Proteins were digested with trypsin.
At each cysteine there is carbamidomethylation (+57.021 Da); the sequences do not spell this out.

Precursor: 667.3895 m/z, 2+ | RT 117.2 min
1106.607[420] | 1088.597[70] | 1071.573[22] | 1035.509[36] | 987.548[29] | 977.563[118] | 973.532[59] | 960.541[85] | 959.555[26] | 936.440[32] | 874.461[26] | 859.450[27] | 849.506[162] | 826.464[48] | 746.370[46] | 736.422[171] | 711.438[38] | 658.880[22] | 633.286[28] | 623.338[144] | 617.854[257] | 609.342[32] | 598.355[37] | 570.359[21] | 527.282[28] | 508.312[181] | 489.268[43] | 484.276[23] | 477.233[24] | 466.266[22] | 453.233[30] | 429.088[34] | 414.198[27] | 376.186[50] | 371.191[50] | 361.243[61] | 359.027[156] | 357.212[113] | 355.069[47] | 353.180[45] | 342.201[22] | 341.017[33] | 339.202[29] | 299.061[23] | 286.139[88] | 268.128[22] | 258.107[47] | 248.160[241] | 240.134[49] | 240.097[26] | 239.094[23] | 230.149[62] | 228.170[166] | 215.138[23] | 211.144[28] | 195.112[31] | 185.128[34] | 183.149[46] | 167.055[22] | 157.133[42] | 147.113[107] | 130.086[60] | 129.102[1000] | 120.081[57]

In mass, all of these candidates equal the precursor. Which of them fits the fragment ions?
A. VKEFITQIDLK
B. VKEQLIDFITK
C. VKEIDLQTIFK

(B)
How many b and y ions does each candidate match? 7 for A, 16 for B and 8 for C.

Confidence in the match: firm, 99%
Fragment assignments: y1 147.113, y2 248.160, y3 361.243, y4 508.312, y5 623.338, y6 736.422, y7 849.506, y8 977.563, y9 1106.607, y10^2 617.854, b2 228.170, b3 357.212, b5 598.355, b6 711.438, b7 826.464, b8 973.532, y1-18 129.102, y1-17 130.086, y2-18 230.149, y8-18 959.555, y8-17 960.541, y9-18 1088.597, y10-17^2 609.342, b2-17 211.144, b3-18 339.202, a5 570.359, parent-17^2 658.880, int IT 215.138, int EQ-18 240.097, int EQ 258.107, int LID 342.201, int EQL-18 353.180, int EQL 371.191, int IDF 376.186, int DFIT 477.233, int EQLI 484.276, int LIDF 489.268, immonium F 120.081